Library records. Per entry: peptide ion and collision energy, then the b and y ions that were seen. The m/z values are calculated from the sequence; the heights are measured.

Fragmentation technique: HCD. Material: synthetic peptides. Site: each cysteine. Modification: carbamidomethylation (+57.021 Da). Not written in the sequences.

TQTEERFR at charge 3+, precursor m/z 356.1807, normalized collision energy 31
175.119 , 210 y1;
230.114 , 70 b2;
239.648 , 130 y3++;
304.169 , 400 y4++;
322.187 , 100 y2;
368.690 , 140 y5++;
419.214 , 999 y6++;
478.288 , 20 y3;
483.244 , 320 y7++;
607.331 , 10 y4;
736.374 , 10 y5

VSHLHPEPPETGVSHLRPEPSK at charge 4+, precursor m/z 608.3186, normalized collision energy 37
147.113 , 456 y1;
187.108 , 98 b2;
234.145 , 174 y2;
331.198 , 434 y3;
400.706 , 141 b7++;
437.251 , 369 b4;
449.233 , 152 b8++;
511.939 , 304 y14+++;
525.788 , 163 y9++;
544.290 , 652 y15+++;
557.293 , 87 y5;
574.310 , 576 b5;
575.322 , 195 y10++;
603.833 , 163 y11++;
612.804 , 98 b11++;
654.357 , 489 y12++;
671.362 , 65 b6;
713.394 , 163 y6;
718.878 , 304 y13++;
767.405 , 999 y14++;
800.405 , 271 b7;
815.931 , 945 y15++;
826.478 , 163 y7;
880.452 , 65 y16++;
928.979 , 119 y17++;
963.537 , 206 y8;
1050.569 , 271 y9;
1149.637 , 76 y10;
1206.659 , 109 y11;
1307.707 , 217 y12;
1533.802 , 87 y14

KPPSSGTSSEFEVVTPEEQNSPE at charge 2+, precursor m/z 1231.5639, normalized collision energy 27
226.155 , 50 b2;
245.113 , 709 y2;
332.145 , 180 y3;
446.188 , 60 y4;
574.247 , 70 y5;
703.289 , 60 y6;
767.375 , 40 b15++;
929.385 , 999 y8;
944.944 , 30 b18++;
958.448 , 120 b10;
1008.973 , 40 b19++;
1030.432 , 659 y9;
1065.995 , 70 b20++;
1105.516 , 120 b11;
1109.511 , 320 b21++;
1129.501 , 80 y10;
1228.569 , 40 y11;
1234.559 , 210 b12;
1333.627 , 420 b13;
1432.695 , 889 b14;
1533.743 , 869 b15;
1759.839 , 60 b17;
1888.881 , 40 b18

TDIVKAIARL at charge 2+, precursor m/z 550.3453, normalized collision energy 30
132.102 , 150 y1;
217.082 , 310 b2;
279.168 , 60 b5++;
288.203 , 40 y2;
330.166 , 749 b3;
336.232 , 200 y6++;
359.240 , 110 y3;
385.766 , 220 y7++;
429.234 , 190 b4;
442.308 , 400 y8++;
472.324 , 240 y4;
484.798 , 140 b9++;
499.821 , 100 y9++;
543.361 , 999 y5;
628.366 , 90 b6;
671.456 , 989 y6;
741.451 , 30 b7;
770.525 , 599 y7;
883.609 , 100 y8;
998.636 , 20 y9

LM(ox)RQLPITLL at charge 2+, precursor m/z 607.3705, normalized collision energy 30
132.102 , 110 y1;
245.186 , 649 y2;
329.689 , 130 b5++;
346.234 , 120 y3;
378.215 , 400 b6++;
434.757 , 350 b7++;
485.281 , 999 b8++;
541.823 , 150 b9++;
545.286 , 100 b4;
556.370 , 310 y5;
658.370 , 939 b5;
868.507 , 649 b7;
969.555 , 869 b8;
1082.639 , 120 b9

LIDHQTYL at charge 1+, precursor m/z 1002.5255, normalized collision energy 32
295.165 , 90 y2;
342.202 , 60 b3;
479.261 , 729 b4;
524.271 , 60 y4;
607.320 , 999 b5;
661.330 , 230 y5;
708.367 , 569 b6;
776.357 , 100 y6;
871.431 , 270 b7;
889.441 , 50 y7

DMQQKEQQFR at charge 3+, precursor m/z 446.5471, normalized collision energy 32
175.119 , 450 y1;
247.075 , 235 b2;
322.187 , 450 y2;
375.133 , 59 b3;
418.225 , 450 y6++;
450.246 , 568 y3;
482.254 , 118 y7++;
546.283 , 118 y8++;
578.305 , 862 y4;
611.803 , 39 y9++;
707.347 , 999 y5;
835.442 , 529 y6;
963.501 , 59 y7